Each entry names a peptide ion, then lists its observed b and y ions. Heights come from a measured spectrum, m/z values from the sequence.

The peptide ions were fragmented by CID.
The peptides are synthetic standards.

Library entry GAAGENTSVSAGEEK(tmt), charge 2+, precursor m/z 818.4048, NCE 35
376.276=140 y1 | 386.167=30 b5 |
500.210=20 b6 | 505.318=150 y2 |
518.280=10 y8++ | 568.803=10 y9++ |
601.258=80 b7 | 625.825=30 y10++ |
634.361=80 y3 | 688.290=70 b8 |
690.346=80 y11++ | 691.382=490 y4 |
718.857=90 y12++ | 754.375=619 y13++ |
762.419=230 y5 | 787.358=390 b9 |
789.894=40 y14++ | 849.452=999 y6 |
874.390=40 b10 | 945.427=70 b11 |
948.520=200 y7 | 1002.449=30 b12 |
1035.552=280 y8 | 1131.491=50 b13 |
1136.600=150 y9 | 1250.643=80 y10 |
1260.534=60 b14 | 1379.685=10 y11

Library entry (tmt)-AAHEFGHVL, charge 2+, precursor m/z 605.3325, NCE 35
368.229=10 y3 | 372.244=10 b2 |
421.722=20 b6++ | 425.251=20 y4 |
490.251=999 b7++ | 509.303=40 b3 |
539.785=709 b8++ | 572.319=40 y5 |
638.346=100 b4 | 785.414=70 b5 |
842.436=100 b6 | 979.495=10 b7

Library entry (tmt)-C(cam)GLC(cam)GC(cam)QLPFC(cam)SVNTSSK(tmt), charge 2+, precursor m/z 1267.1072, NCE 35
376.276=30 y1 | 390.201=20 b1 |
447.222=20 b2 | 463.308=50 y2 |
550.340=70 y3 | 560.306=50 b3 |
651.387=70 y4 | 720.337=80 b4 |
765.430=160 y5 | 777.359=40 b5 |
864.499=60 y6 | 937.389=100 b6 |
951.531=120 y7 | 1065.448=480 b7 |
1072.510=10 y17++ | 1111.562=130 y8 |
1178.532=809 b8 | 1275.585=20 b9 |
1355.683=999 y10 | 1422.653=70 b10 |
1468.767=130 y11 | 1582.684=60 b11 |
1596.825=30 y12 | 1669.716=30 b12 |
1756.856=30 y13 | 1768.784=60 b13 |
1813.877=40 y14 | 1882.827=40 b14 |
1973.908=40 y15 | 1983.875=10 b15

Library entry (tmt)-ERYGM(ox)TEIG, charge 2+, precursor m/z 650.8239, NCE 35
359.213=60 b1 | 368.203=30 b4++ |
419.214=40 y4 | 441.721=40 b5++ |
492.245=70 b6++ | 515.314=90 b2 |
556.766=999 b7++ | 566.249=10 y5 |
613.308=769 b8++ | 623.271=40 y6 |
678.377=40 b3 | 735.399=10 b4 |
786.334=10 y7 | 882.434=20 b5 |
942.435=50 y8 | 983.482=20 b6 |
1112.524=70 b7

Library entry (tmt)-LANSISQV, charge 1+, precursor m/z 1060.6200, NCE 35
333.177=14 y3 | 343.254=222 b1 |
414.291=305 b2 | 528.334=472 b3 |
615.366=930 b4 | 718.373=28 y7 |
728.450=999 b5 | 815.482=472 b6 |
943.541=319 b7

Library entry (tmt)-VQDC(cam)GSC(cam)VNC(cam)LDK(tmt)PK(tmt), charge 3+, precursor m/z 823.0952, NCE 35
329.239=146 b1 | 376.276=415 y1 |
415.797=999 y3++ | 457.297=135 b2 |
473.328=674 y2 | 529.852=101 y5++ |
572.324=752 b3 | 609.868=146 y6++ |
666.889=168 y7++ | 716.423=101 y8++ |
732.355=101 b4 | 789.376=157 b5 |
796.439=112 y9++ | 830.586=270 y3 |
839.955=34 y10++ | 868.465=101 y11++ |
876.408=135 b6 | 945.613=213 y4 |
948.481=920 y12++ | 997.979=775 b13++ |
1005.994=191 y13++ | 1036.439=90 b7 |
1046.505=56 b14++ | 1058.697=101 y5 |
1070.023=270 y14++ | 1135.507=112 b8 |
1218.728=45 y6 | 1249.550=67 b9 |
1332.771=79 y7 | 1409.581=34 b10 |
1431.839=11 y8 | 1522.665=34 b11 |
1637.692=561 b12

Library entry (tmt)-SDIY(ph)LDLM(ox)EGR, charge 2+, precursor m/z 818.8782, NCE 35
232.140=10 y2 | 317.202=30 b1 |
361.183=30 y3 | 432.229=270 b2 |
508.218=30 y4 | 545.313=80 b3 |
546.725=50 y8++ | 603.267=50 y9++ |
621.302=470 y5 | 660.781=10 y10++ |
736.329=50 y6 | 788.343=999 b4 |
849.413=30 y7 | 901.427=60 b5 |
1016.454=689 b6 | 1092.443=30 y8 |
1129.538=70 b7 | 1205.527=110 y9 |
1276.573=30 b8 | 1320.554=20 y10 |
1405.616=30 b9 | 1462.637=30 b10

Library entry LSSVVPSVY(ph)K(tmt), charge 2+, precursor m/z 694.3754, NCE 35
288.155=40 b3 | 376.276=60 y1 |
387.224=30 b4 | 451.733=400 y5++ |
486.292=180 b5 | 501.267=110 y6++ |
550.801=20 y7++ | 583.345=10 b6 |
594.317=20 y8++ | 619.305=100 y2 |
670.377=20 b7 | 718.374=20 y3 |
769.445=30 b8 | 805.406=40 y4 |
902.459=999 y5 | 1001.527=80 y6 |
1012.475=20 b9 | 1100.595=70 y7

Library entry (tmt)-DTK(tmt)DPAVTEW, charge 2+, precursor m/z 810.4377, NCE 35
345.197=80 b1 | 435.187=20 y3 |
446.245=20 b2 | 508.295=20 b5++ |
534.256=10 y4 | 543.813=340 b6++ |
593.348=400 b7++ | 643.871=200 b8++ |
702.346=450 y6 | 708.393=779 b9++ |
803.503=20 b3 | 918.530=999 b4 |
1086.620=50 b6 | 1174.631=20 y8 |
1185.688=110 b7 | 1275.678=80 y9 |
1286.736=10 b8

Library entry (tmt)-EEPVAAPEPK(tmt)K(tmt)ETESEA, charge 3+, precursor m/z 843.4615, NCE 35
359.213=100 b1 | 488.255=270 b2 |
585.308=40 b3 | 665.262=190 y6 |
684.377=150 b4 | 738.919=999 y9++ |
753.932=40 b10++ | 755.414=210 b5 |
803.440=20 y10++ | 826.451=290 b6 |
851.967=170 y11++ | 887.485=180 y12++ |
923.504=140 b7 | 997.082=20 b12++ |
1021.065=480 y15++ | 1022.520=280 y7 |
1052.546=230 b8 | 1085.586=70 y16++ |
1476.831=50 y9 | 1702.926=30 y11

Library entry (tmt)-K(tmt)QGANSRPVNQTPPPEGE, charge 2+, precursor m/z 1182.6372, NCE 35
431.177=70 y4 | 528.230=280 y5 |
587.428=160 b1 | 625.283=639 y6 |
698.925=10 b9++ | 715.487=80 b2 |
726.330=30 y7 | 755.946=60 b10++ |
772.508=30 b3 | 819.976=80 b11++ |
843.545=60 b4 | 854.389=10 y8 |
870.500=160 b12++ | 919.026=50 b13++ |
957.588=100 b5 | 967.552=90 b14++ |
968.432=40 y9 | 1016.079=50 b15++ |
1044.620=70 b6 | 1080.600=999 b16++ |
1109.111=150 b17++ | 1164.553=60 y11 |
1200.721=110 b7 | 1320.654=30 y12 |
1396.843=70 b9 | 1407.686=60 y13 |
1510.885=60 b10 | 1521.729=50 y14 |
1592.766=30 y15 | 1638.944=70 b11 |
1649.788=80 y16 | 1739.992=549 b12 |
1777.846=60 y17 | 1837.044=10 b13

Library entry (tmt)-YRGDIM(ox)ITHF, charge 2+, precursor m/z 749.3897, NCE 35
303.145=270 y2 | 393.234=20 b1 |
404.193=150 y3 | 446.715=10 y7++ |
475.226=10 y8++ | 491.255=60 b6++ |
517.277=60 y4 | 547.797=90 b7++ |
549.335=110 b2 | 598.321=280 b8++ |
606.356=30 b3 | 664.312=90 y5 |
666.850=999 b9++ | 721.383=649 b4 |
777.396=270 y6 | 834.467=90 b5 |
892.423=10 y7 | 949.445=30 y8 |
981.503=90 b6 | 1094.587=210 b7 |
1105.546=20 y9 | 1195.634=360 b8

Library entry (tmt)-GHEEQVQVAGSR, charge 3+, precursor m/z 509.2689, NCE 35
212.629=10 b2++ | 262.151=10 y2 |
277.150=50 b3++ | 309.172=10 y6++ |
319.172=140 y3 | 341.672=190 b4++ |
358.706=20 y7++ | 390.210=340 y4 |
405.701=999 b5++ | 424.251=120 b2 |
455.235=490 b6++ | 489.278=320 y5 |
519.264=320 b7++ | 551.778=10 y10++ |
553.293=60 b3 | 568.799=170 b8++ |
604.317=90 b9++ | 617.337=450 y6 |
620.307=40 y11++ | 682.336=110 b4 |
716.405=160 y7 | 810.394=60 b5 |
844.464=50 y8 | 909.463=60 b6